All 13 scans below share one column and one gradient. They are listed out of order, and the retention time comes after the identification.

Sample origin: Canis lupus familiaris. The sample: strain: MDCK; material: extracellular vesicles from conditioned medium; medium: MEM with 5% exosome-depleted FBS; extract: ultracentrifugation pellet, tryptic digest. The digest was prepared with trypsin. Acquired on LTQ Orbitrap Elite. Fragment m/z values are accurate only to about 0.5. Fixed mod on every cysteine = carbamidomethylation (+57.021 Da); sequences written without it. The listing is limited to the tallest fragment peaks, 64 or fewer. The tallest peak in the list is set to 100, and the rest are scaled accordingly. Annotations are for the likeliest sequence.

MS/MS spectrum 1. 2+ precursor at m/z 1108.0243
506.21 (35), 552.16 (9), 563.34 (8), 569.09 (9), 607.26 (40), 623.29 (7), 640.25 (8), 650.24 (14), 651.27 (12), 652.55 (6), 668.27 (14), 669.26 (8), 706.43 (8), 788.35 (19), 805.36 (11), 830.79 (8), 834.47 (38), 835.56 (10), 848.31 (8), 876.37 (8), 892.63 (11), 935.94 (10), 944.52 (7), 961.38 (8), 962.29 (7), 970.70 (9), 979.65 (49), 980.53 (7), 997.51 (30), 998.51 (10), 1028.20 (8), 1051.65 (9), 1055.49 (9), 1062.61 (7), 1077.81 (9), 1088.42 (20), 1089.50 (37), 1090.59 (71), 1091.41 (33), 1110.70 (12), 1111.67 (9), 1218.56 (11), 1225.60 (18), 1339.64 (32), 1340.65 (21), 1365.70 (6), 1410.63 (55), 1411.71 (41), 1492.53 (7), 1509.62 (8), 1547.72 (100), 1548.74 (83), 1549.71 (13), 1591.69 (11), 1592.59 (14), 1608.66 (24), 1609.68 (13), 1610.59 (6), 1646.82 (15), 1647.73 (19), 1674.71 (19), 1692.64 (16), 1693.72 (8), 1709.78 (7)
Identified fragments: y4 (506.21); b5-NH3 (552.16); b5 (569.09); y5 (607.26); a6 (640.25); b6-H2O (650.24); b6 (668.27); b6 M+1 (669.26); y6 (706.43); b7 (805.36); y7 (834.47); y7 M+1 (835.56); a8 (848.31); b8 (876.37); y15++ (892.63); y16++ (935.94); y17++ (979.65); y8 (997.51); y8 M+1 (998.51); y18++ (1028.20); b10-NH3 (1088.42); y9 (1110.70); y9 M+1 (1111.67); b11 (1218.56); y10 (1225.60); y11 (1339.64); y11 M+1 (1340.65); y12 (1410.63); y12 M+1 (1411.71); b13-NH3 (1492.53); b13 (1509.62); y13 (1547.72); y13 M+1 (1548.74); b14-NH3 (1591.69); b14 (1608.66); b14 M+1 (1609.68); y14 (1646.82); y14 M+1 (1647.73); b15-NH3 (1692.64); b15-NH3 M+1 (1693.72); b15 (1709.78)
Plausible peptides:
* CPSSHVHANDIYQVTPAYR (confident)
Eluted at 63.2 min

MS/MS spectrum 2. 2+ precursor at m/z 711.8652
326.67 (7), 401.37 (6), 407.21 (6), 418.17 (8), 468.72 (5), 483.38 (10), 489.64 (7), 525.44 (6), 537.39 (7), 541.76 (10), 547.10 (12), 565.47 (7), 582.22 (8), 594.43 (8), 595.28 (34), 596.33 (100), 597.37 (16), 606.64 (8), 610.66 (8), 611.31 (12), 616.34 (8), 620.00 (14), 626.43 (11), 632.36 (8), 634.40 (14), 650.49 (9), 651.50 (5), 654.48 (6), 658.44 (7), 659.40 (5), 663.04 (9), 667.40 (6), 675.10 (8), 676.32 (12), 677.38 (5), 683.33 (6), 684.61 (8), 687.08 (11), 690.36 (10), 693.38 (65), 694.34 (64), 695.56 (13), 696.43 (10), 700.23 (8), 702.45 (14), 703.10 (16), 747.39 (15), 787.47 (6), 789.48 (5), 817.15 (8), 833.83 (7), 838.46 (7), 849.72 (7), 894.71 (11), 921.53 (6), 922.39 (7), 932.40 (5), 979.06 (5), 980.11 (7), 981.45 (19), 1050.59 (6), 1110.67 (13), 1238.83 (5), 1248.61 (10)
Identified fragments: y3 (418.17); y4 (547.10); y5-H2O (616.34); y10++ (620.00); y5 (634.40); b6-H2O (658.44); b6 (676.32); b6 M+1 (677.38); p-H2O++ (703.10); y6 (747.39); b7 (789.48); y7 (894.71); y8 (981.45); y9 (1110.67); b11 (1248.61)
Plausible peptides:
* ALQESFLSEKDR (confident)
Eluted at 64.0 min

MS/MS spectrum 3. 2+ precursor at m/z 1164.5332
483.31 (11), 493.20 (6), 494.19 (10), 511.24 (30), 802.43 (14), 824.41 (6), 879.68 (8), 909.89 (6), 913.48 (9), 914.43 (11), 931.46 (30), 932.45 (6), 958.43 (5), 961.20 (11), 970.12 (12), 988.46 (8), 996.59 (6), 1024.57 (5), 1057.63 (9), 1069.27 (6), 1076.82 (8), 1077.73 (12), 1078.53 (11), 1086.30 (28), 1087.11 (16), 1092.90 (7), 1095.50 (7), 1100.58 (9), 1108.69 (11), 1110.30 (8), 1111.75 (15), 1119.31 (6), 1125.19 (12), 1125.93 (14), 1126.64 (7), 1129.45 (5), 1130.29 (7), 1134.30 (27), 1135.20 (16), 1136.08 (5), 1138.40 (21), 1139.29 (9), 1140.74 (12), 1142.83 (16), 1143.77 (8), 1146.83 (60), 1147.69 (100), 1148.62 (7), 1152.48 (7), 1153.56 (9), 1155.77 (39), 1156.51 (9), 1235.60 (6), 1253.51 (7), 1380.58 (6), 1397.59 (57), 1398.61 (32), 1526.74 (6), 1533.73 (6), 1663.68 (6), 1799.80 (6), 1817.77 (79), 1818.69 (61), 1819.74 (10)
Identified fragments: a5 (483.31); b5-H2O (493.20); b5-NH3 (494.19); b5 (511.24); b8 (802.43); y16++ (909.89); b9-H2O (913.48); b9-NH3 (914.43); b9 (931.46); b9 M+1 (932.45); y7 (958.43); b18++ (970.12); b10 (988.46); b20++ or y20-H2O++ (1077.73); y8 (1095.50); y9 (1152.48); p-H2O++ (1155.77); p-NH3++ (1156.51); y10-H2O (1235.60); y10 (1253.51); y12-NH3 (1380.58); y12 (1397.59); y12 M+1 (1398.61); y13 (1526.74); b15 (1533.73); y14 (1663.68); y16-H2O (1799.80); y16 (1817.77); y16 M+1 (1818.69)
Plausible peptides:
* RPGAEPGHEGSTGHYNQYSQR (confident)
Eluted at 33.2 min

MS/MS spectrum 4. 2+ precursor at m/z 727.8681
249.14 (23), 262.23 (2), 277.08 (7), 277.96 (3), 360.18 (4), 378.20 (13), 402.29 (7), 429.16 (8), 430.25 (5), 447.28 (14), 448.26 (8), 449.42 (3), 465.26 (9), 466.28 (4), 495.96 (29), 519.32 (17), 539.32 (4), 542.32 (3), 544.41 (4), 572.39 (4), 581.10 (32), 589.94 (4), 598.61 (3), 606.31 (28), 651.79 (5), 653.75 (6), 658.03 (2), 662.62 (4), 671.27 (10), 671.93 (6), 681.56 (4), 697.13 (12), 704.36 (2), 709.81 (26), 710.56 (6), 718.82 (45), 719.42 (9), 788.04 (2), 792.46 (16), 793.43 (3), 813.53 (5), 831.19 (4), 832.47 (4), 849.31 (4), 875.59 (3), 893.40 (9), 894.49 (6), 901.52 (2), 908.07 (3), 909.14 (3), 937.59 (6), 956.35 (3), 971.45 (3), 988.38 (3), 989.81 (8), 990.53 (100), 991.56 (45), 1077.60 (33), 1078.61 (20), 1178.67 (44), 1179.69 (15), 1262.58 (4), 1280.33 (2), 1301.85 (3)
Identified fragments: a2 (249.14); y2 (262.23); b2 (277.08); b3-H2O (360.18); b3 (378.20); b4-H2O (447.28); b4 (465.26); y9++ (495.96); y5 (519.32); y10++ (539.32); b5-H2O (544.41); y11-H2O++ (581.10); y11++ (589.94); y6 (606.31); y12++ (671.27); p-H2O++ (718.82); y7 (792.46); y7 M+1 (793.43); b7 (849.31); y8 (893.40); y8 M+1 (894.49); y9 (990.53); y9 M+1 (991.56); y10 (1077.60); y10 M+1 (1078.61); y11 (1178.67); y11 M+1 (1179.69); b12-H2O (1262.58)
Plausible peptides:
* LYTSPTWSASVSR (confident)
Eluted at 79.5 min

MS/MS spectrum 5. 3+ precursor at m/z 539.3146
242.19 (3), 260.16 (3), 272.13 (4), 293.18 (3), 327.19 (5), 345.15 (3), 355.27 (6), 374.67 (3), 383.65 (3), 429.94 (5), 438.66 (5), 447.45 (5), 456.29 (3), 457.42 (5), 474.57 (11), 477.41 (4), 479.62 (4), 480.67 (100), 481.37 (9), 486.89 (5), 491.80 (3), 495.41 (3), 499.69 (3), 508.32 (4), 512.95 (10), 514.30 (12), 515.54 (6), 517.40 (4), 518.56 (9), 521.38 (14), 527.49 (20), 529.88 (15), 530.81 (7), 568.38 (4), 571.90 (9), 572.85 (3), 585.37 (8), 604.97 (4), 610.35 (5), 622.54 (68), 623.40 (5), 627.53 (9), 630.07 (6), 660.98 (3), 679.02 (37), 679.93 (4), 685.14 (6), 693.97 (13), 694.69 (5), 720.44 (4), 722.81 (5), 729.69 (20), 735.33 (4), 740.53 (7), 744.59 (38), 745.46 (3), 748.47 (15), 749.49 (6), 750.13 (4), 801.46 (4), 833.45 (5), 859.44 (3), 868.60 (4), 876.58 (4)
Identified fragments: y2 (272.13); b13+++ (481.37); y8++ (495.41); y4 or b5 (514.30); y5-NH3 (568.38); y5 (585.37); b6-NH3 (610.35); b6 (627.53); y12++ (693.97); b7 (740.53); y13++ (744.59); y6 (748.47); y6 M+1 (749.49); b8 (868.60); y7 (876.58)
Plausible peptides:
* KTQVGLIQYANKPR (confident)
Eluted at 53.1 min

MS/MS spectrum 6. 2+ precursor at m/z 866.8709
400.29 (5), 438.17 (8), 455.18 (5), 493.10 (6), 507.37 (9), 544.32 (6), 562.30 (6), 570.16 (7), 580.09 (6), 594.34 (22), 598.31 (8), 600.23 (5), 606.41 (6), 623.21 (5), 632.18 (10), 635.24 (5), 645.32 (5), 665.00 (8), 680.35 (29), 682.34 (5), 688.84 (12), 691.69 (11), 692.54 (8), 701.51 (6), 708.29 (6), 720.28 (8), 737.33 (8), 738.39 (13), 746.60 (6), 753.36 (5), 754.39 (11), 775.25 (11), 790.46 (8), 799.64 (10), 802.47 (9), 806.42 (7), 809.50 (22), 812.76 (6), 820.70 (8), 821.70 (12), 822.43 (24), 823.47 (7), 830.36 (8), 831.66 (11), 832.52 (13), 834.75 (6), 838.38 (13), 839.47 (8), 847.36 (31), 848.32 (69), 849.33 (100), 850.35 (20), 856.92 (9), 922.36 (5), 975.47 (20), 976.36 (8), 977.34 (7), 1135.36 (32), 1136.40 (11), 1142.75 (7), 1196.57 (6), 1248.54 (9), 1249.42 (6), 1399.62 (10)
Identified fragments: y3-NH3 (455.18); a6 (570.16); b6 (598.31); y4 (632.18); y12++ (688.84); y6 (790.46); y7-NH3 (830.36); y15++ (838.38); y7 (847.36); y9 (975.47); y9 M+1 (976.36); y10 (1135.36); y10 M+1 (1136.40); y11 (1248.54); y11 M+1 (1249.42)
Plausible peptides:
* GALDQLCGAGGTCHCR (confident)
Eluted at 55.7 min

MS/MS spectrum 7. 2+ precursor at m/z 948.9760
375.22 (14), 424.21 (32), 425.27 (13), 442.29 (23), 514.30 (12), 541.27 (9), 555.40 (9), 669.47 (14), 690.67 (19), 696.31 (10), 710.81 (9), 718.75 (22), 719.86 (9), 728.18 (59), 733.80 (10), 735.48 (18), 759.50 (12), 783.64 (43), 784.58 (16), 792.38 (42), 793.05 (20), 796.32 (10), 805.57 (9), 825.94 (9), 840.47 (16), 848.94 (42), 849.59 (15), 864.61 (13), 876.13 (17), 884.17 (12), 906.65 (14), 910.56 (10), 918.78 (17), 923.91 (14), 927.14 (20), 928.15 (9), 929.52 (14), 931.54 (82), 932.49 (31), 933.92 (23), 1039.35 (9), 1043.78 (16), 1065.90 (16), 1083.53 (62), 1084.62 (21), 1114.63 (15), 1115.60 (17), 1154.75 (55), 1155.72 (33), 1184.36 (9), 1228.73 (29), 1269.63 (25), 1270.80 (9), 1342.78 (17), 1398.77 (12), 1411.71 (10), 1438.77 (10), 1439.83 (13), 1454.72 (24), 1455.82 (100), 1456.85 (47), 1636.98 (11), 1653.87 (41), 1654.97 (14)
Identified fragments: y4 (442.29); y5 (555.40); y6 (669.47); y13++ (728.18); y7 (783.64); y7 M+1 (784.58); y14++ (792.38); b8-H2O (796.32); y15++ (848.94); b16++ (876.13); y8-NH3 (929.52); y9 (1083.53); y9 M+1 (1084.62); b10 (1114.63); y10 (1154.75); y10 M+1 (1155.72); b11 (1228.73); y11 (1269.63); y11 M+1 (1270.80); b12 (1342.78); b13-NH3 (1438.77); y13 (1454.72); b13 (1455.82); b13 M+1 (1456.85); b15-NH3 (1636.98); b15 (1653.87); b15 M+1 (1654.97)
Plausible peptides:
* SLLEGQDAHYNNLPTPK (confident)
Eluted at 77.3 min

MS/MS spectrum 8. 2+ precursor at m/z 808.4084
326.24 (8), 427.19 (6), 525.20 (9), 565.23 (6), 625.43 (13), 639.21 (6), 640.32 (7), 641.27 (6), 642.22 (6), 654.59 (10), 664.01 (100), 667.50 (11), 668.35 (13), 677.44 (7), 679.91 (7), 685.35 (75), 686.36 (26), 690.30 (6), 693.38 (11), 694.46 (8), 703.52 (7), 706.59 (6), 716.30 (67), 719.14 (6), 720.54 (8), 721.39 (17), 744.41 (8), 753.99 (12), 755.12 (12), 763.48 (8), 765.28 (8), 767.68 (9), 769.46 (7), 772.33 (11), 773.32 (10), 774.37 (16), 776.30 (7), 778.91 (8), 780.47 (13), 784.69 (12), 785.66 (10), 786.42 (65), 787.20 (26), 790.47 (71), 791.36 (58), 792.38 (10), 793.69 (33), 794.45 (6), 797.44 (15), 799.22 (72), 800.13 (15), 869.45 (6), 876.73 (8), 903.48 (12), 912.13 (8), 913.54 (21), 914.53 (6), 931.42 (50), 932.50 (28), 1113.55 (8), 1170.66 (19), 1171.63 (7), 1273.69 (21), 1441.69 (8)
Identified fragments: y3-NH3 (326.24); y4-NH3 (427.19); y13++ (664.01); y7-H2O (667.50); y7-NH3 (668.35); y7 or b7-H2O (685.35); b7 (703.52); y14++ or b15++ (721.39); y8-NH3 (797.44); p-H2O++ (799.22); a9 (903.48); y9 (913.54); b9 (931.42); b9 M+1 (932.50); y11 (1113.55); y12 (1170.66); y12 M+1 (1171.63); b13 (1273.69)
Plausible peptides:
* SSDRGTVVEPSGTPAR (confident)
Eluted at 36.9 min

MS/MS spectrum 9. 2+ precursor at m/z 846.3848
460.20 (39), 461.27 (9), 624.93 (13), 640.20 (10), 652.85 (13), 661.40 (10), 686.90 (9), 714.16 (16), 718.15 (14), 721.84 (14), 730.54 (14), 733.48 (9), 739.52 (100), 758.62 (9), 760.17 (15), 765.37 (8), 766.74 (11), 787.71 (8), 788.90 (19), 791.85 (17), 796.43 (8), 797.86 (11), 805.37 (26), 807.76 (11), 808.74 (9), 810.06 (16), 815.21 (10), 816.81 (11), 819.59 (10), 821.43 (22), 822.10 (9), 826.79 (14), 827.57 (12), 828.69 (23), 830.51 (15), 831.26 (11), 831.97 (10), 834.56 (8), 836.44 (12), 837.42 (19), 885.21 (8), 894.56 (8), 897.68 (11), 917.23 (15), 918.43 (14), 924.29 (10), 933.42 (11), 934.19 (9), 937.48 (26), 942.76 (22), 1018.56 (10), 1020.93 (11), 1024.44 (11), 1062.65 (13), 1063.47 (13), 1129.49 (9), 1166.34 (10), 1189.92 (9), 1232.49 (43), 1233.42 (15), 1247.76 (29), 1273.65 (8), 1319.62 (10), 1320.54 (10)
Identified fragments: y4 (460.20); y4 M+1 (461.27); y13++ (739.52); y7 (805.37); p-H2O++ (837.42); y8 (933.42); y9 (1062.65); b11 (1232.49); b11 M+1 (1233.42); y11 (1247.76); b12 (1319.62); b12 M+1 (1320.54)
Plausible peptides:
* VDTEGQEKTEDSPEK (confident)
Eluted at 30.6 min

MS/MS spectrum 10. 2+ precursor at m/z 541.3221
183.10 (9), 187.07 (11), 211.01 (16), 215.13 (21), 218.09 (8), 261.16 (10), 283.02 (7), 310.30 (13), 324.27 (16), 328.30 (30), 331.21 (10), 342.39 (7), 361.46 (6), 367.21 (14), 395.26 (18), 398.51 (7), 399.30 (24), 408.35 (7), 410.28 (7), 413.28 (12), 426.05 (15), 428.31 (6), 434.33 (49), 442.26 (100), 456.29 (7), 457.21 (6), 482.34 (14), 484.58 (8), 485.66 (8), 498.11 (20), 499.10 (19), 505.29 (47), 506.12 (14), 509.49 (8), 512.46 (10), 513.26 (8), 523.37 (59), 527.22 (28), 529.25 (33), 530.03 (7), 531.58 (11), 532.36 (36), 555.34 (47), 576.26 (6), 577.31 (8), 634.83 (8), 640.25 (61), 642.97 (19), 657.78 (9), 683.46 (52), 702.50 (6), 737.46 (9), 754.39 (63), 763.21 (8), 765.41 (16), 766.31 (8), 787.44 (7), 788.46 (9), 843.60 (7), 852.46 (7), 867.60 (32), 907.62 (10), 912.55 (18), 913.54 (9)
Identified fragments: a2 (187.07); b2 (215.13); b3-H2O (310.30); b3 or y3-NH3 (328.30); y6++ (342.39); b4 (399.30); y8++ (434.33); y4 (442.26); b5 (527.22); p-H2O++ (532.36); y5 (555.34); b6 (640.25); y6 (683.46); b7 (737.46); y7 (754.39); y8 (867.60); b9 (907.62)
Plausible peptides:
* DVLAQLPGLR (confident)
Eluted at 106.7 min

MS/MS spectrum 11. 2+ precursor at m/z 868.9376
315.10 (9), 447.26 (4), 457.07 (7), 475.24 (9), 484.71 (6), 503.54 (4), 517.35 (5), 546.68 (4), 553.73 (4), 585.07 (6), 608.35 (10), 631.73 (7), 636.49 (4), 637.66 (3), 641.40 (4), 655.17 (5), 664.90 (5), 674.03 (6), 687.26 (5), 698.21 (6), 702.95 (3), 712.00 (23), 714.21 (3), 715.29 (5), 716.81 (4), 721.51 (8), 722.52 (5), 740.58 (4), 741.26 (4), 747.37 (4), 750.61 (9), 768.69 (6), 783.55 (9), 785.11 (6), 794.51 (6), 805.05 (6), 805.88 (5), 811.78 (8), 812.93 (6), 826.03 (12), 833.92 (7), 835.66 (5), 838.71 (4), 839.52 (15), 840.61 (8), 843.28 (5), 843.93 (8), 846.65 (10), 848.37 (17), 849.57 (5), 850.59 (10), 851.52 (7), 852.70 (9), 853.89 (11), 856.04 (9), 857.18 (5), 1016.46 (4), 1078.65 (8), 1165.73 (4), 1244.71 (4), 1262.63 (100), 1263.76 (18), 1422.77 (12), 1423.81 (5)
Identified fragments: b3 (315.10); a4 (447.26); b4 (475.24); y5 (608.35); b6-H2O (641.40); y13++ (712.00); y6 (721.51); y6 M+1 (722.52); b10 (1016.46); y10 (1078.65); y11 (1165.73); y12-H2O (1244.71); y12 (1262.63); y12 M+1 (1263.76); y13 (1422.77); y13 M+1 (1423.81)
Plausible peptides:
* NSLCPSGSNVISNLFK (confident)
Eluted at 128.8 min

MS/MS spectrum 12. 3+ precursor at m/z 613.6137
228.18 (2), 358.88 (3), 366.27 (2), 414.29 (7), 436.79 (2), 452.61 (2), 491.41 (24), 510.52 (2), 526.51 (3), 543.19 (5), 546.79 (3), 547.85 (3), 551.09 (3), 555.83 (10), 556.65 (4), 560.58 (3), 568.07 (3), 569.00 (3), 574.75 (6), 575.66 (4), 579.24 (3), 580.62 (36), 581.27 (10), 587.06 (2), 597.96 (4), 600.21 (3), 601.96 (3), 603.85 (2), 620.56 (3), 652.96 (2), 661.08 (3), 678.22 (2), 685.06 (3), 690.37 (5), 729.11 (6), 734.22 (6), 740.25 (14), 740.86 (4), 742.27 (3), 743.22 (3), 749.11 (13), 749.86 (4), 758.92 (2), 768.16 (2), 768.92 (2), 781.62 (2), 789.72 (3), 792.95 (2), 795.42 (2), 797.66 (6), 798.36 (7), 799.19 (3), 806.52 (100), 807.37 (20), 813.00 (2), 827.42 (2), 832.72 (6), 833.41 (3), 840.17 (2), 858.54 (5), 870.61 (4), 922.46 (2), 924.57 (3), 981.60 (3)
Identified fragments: b2 (228.18); y8++ (491.41); y4 (543.19); y9++ or b14+++ (555.83); y14+++ (580.62); b5 (600.21); y5 (690.37); y12-H2O++ or y12-NH3++ (740.25); y12++ (749.11); y13++ (806.52); y6 (827.42); b7 (858.54); y7 (924.57); y8 (981.60)
Plausible peptides:
* VKDQEEEGPHFCAHR (confident)
Eluted at 36.3 min

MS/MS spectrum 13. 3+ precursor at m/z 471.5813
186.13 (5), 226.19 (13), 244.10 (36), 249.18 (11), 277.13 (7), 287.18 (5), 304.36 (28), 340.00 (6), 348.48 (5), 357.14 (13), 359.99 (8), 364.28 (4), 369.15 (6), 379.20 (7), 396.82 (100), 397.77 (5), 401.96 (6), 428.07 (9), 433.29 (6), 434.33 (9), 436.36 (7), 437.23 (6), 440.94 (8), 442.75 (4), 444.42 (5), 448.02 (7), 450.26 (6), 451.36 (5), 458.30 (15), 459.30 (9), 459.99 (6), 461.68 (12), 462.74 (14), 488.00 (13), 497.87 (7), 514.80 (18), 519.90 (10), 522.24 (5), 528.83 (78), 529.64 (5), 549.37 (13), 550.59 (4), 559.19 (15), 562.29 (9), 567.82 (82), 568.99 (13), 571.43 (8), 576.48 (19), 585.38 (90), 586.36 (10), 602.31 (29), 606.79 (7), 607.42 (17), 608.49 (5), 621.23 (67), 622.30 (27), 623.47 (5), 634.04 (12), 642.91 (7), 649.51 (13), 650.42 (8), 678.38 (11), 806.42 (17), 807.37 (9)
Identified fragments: y2-H2O (226.19); y2 (244.10); b2-NH3 (287.18); y5++ or b2 (304.36); y3 (357.14); y7++ (396.82); y9++ (497.87); b9-H2O++ (519.90); b9++ (528.83); b10-H2O++ (576.48); b10++ (585.38); y5 (607.42); y5 M+1 (608.49); b5 (621.23); b5 M+1 (622.30); b11++ (634.04); b6 (678.38); b7 (806.42); b7 M+1 (807.37)
Plausible peptides:
* FRDSDGQHLLPK (confident)
Eluted at 49.4 min